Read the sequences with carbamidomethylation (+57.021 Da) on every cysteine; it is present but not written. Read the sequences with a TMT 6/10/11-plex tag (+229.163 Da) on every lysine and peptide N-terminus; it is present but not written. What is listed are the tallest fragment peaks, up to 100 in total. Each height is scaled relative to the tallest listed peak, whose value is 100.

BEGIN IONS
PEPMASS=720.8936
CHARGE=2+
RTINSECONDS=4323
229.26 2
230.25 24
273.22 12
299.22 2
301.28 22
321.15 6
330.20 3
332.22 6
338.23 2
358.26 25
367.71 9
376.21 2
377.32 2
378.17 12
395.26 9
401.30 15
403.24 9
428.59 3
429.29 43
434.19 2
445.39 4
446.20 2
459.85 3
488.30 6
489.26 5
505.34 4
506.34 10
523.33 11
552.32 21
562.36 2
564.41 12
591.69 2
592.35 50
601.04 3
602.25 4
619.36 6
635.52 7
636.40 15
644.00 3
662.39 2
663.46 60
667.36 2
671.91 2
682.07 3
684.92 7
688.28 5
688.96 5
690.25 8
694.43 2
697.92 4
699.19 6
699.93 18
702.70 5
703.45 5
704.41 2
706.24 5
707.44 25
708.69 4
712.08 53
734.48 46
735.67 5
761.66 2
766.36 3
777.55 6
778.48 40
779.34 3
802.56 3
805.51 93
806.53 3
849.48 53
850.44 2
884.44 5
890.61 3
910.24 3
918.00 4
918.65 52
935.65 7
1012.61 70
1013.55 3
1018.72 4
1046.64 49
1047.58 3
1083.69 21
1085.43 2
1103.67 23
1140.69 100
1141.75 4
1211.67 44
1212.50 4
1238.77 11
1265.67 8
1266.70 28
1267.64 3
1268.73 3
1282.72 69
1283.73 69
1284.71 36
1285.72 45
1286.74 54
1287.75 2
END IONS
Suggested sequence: AGAYAAALQGYR, 0.99
Modified residues: only the fixed ones
Theoretical neutral mass: 1439.7724 Da
Precursor error: +0.2 ppm
Intensity explained: 64%
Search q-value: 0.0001
Protein: Sorting nexin-15 (SNX15, Q9NRS6)
Peak assignments:
338.23  y2 +YR
395.26  y3 +G
523.33  y4 +Q
636.40  y5 +L
707.44  y6 +A
778.48  y7 +A
849.48  y8 +A
1012.61  y9 +Y
1083.69  y10 +A
1140.69  y11 +G
301.28  b1 +A
358.26  b2 +G
429.29  b3 +A
592.35  b4 +Y
663.46  b5 +A
734.48  b6 +A
805.51  b7 +A
918.65  b8 +L
1046.64  b9 +Q
1103.67  b10 +G
1266.70  b11 +Y
377.32  y3-H2O
378.17  y3-NH3
505.34  y4-H2O
506.34  y4-NH3
619.36  y5-NH3
273.22  a1
330.20  a2
401.30  a3
564.41  a4
635.52  a5
777.55  a7
890.61  a8
1238.77  a11
712.08  p-H2O++
735.67  b6 iso1
779.34  y7 iso1
806.53  b7 iso1
850.44  y8 iso1
1013.55  y9 iso1
1047.58  b9 iso1
1141.75  y11 iso1
1267.64  b11 iso1

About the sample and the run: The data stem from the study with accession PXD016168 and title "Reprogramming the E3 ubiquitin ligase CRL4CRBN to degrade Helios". Taxonomy: Homo sapiens. Sample details: run type: fraction series; strain: Jurkat; material: cells; health: T-cell acute lymphoblastic leukemia cell line; time: 4 hours; tmt channels: vehicle (DMSO) x3, ALV1 1 µM, ALV2 1 µM; fraction: 10. The protease used was trypsin. For these measurements the instrument was Orbitrap Fusion Lumos and fragmentation was done by CID. Fragment masses are of low resolution, good to about 0.5 m/z.